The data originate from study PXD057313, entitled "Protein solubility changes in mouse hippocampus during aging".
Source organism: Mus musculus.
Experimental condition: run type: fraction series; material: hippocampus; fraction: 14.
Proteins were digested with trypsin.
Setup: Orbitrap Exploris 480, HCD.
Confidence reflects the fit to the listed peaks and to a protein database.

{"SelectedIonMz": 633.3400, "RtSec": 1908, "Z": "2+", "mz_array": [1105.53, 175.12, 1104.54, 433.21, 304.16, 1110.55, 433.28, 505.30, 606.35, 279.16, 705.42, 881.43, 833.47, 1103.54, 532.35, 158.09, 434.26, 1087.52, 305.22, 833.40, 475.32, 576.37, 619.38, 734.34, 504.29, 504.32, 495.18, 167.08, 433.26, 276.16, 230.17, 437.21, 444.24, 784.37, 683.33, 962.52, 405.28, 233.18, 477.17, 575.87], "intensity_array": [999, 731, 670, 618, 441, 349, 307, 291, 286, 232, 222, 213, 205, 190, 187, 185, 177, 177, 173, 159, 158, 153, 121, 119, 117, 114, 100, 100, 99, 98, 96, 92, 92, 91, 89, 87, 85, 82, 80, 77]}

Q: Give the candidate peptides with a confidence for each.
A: (tmtpro)-QVSVDEER [99%]

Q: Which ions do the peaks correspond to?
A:
m/z 175.12: y1
m/z 433.21: y3
m/z 304.16: y2
m/z 433.28: b1
m/z 833.47: b5
m/z 532.35: b2
m/z 158.09: y1-NH3
m/z 305.22: intact tag
m/z 833.40: y7
m/z 619.38: b3
m/z 734.34: y6
m/z 962.52: b6
m/z 405.28: a1

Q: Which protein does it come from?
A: Junctophilin-3 (Jph3, Q9ET77), residues 504 to 511.

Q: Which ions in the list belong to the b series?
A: b1, b2, b3, b5 and b6.